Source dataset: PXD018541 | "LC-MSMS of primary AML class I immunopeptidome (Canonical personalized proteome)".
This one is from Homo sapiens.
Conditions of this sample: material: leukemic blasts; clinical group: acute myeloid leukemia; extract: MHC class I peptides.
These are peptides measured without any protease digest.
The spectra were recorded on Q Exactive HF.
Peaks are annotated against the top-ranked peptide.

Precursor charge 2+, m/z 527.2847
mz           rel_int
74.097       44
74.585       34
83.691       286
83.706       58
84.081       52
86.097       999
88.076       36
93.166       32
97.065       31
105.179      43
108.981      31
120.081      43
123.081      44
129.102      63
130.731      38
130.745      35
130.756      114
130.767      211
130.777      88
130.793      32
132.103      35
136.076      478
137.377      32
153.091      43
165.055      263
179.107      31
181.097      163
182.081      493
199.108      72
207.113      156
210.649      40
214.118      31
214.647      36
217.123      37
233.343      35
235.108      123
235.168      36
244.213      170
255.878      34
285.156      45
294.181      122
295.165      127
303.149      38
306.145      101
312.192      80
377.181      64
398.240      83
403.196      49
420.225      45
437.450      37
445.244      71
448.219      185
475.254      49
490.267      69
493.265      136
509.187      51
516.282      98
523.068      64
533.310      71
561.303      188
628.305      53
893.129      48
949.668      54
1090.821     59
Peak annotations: 86.10 = immonium L/I; 136.08 = immonium Y; 181.10 = int. PT-H2O; 182.08 = y1; 199.11 = int. PT; 207.11 = a2; 214.12 = int. AAA; 235.11 = b2; 285.16 = int. AAAA; 294.18 = int. LPT-H2O; 295.17 = y2; 306.15 = b3; 312.19 = int. LPT; 377.18 = b4; 420.23 = a5; 448.22 = b5; 475.25 = y4-H2O; 493.27 = y4; 533.31 = a6; 561.30 = b6
Best hit: YAAAALPTLY
Certainty: firm
Explained intensity: 56%
Cleavages seen: 7 of 9
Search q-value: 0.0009
Precursor neutral mass: 1052.555 Da
Order taken from the database: Y1-A2, P7-T8